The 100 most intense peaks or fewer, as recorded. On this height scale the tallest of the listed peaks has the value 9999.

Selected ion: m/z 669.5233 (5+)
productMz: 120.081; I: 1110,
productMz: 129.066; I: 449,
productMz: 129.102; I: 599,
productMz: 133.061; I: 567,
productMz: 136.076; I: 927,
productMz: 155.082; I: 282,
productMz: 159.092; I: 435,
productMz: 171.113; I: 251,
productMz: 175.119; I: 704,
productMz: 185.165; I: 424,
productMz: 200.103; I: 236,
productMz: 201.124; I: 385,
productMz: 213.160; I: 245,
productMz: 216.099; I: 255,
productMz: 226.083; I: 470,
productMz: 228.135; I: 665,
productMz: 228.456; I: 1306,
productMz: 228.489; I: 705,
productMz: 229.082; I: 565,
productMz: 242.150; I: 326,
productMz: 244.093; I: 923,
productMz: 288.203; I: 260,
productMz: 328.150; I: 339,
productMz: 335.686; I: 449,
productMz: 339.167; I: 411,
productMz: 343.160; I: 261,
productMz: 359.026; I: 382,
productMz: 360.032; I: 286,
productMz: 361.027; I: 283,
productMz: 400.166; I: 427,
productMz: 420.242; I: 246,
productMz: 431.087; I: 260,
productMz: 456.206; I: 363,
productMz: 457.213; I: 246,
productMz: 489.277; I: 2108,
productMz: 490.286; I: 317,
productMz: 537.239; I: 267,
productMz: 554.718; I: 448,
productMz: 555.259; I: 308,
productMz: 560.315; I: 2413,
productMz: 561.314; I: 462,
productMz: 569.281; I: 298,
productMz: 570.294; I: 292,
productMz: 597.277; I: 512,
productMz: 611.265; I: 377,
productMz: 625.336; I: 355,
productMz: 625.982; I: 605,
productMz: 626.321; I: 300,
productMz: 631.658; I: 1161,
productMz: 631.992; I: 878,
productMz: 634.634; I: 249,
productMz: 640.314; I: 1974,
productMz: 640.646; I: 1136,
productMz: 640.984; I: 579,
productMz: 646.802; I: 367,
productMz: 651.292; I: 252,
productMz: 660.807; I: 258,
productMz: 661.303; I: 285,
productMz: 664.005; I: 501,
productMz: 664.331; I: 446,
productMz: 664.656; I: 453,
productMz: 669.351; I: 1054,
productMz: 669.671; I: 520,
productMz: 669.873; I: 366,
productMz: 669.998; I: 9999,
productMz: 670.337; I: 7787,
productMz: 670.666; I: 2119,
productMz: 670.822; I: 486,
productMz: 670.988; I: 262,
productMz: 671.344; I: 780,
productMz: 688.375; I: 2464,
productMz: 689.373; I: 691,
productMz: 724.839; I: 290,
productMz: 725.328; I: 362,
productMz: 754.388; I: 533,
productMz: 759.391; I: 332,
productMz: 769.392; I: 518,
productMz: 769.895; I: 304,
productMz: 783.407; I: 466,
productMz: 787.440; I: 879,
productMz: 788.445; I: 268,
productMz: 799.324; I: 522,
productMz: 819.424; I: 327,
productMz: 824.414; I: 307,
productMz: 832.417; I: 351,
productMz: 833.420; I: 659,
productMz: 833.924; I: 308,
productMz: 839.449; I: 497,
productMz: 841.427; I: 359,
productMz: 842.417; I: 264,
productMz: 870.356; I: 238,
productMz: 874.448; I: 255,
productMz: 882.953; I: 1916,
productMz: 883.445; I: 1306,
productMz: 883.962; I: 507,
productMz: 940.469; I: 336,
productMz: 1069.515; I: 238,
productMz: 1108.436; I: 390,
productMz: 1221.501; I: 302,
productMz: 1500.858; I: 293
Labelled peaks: 175.119: y1+, 625.336: y5+, 754.388: y6+, 940.469: y7+, 1069.515: y8+, 819.424: y13++, 555.259: b6+, 799.324: b8+, 400.166: b8++, 870.356: b9+, 640.314: y10-H2O++, 537.239: b6-H2O+, 136.076: imm(Y), 159.092: imm(W)
Candidates: {"SGHSSVEDAQATMELYKLVEVEWEEHLAR": "very likely"}
Mods: none | Elemental formula: C145H223N39O50S | Monoisotopic mass: 3342.5827 Da | Precursor mass error: -0.8 ppm | Matched intensity: 10% | Cleavages seen: 9 of 28 | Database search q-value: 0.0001 | Protein: Interferon-stimulated 20 kDa exonuclease-like 2 (ISG20L2, Q9H9L3) | Residues: 320-348 | Species: Homo sapiens | Observed mass: 3342.580 Da

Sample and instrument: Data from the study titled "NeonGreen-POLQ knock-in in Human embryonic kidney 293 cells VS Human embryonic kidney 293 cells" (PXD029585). Sample origin: Homo sapiens. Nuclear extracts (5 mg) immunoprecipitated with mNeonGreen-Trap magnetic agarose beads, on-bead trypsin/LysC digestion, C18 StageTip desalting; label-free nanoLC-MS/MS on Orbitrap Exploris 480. Sample details: strain: HEK-293T; material: nuclear extract; extract: mNeonGreen-Trap immunoprecipitation. Enzymatic digestion was performed using trypsin. Instrument: Orbitrap Exploris 480, HCD.